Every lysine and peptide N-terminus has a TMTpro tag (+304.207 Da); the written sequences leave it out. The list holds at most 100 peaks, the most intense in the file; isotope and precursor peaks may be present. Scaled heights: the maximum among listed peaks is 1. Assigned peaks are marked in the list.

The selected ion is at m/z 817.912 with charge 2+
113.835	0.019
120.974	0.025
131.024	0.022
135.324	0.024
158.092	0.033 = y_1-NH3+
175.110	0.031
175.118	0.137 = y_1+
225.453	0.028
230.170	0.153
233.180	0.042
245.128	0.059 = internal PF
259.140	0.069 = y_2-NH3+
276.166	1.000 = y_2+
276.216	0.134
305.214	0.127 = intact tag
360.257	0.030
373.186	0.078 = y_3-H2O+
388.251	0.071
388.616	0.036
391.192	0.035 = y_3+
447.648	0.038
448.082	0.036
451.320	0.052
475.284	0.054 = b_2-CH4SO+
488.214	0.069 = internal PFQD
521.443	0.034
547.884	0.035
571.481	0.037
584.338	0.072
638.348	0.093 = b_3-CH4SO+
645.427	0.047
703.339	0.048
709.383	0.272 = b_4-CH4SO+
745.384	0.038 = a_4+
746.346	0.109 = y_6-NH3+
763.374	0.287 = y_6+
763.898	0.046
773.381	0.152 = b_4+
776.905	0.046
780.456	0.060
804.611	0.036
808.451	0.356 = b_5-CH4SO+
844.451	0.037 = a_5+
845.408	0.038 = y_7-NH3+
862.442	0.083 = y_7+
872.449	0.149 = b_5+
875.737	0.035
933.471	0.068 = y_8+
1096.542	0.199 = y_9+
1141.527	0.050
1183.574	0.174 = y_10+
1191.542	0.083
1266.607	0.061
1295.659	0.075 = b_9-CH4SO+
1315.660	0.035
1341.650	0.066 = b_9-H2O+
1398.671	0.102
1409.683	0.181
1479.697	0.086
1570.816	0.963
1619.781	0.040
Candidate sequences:
#1 M(+15.99)SYAVPFQDTR [near certain]
Chemical formula: C66[13C]7H112N16[15N]2O22S | Calculated monoisotopic mass: 1633.8095 Da | Protein match: Cardiomyopathy-associated protein 5 (Cmya5, Q70KF4)

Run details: The biological material was derived from Mus musculus. Recorded for this sample: strain: C57BL/6J; genotype: wild type; mixed in run: ages 6, 15, 24 and 30 months. Digestion enzyme: trypsin. Source instrument: Orbitrap Fusion Lumos.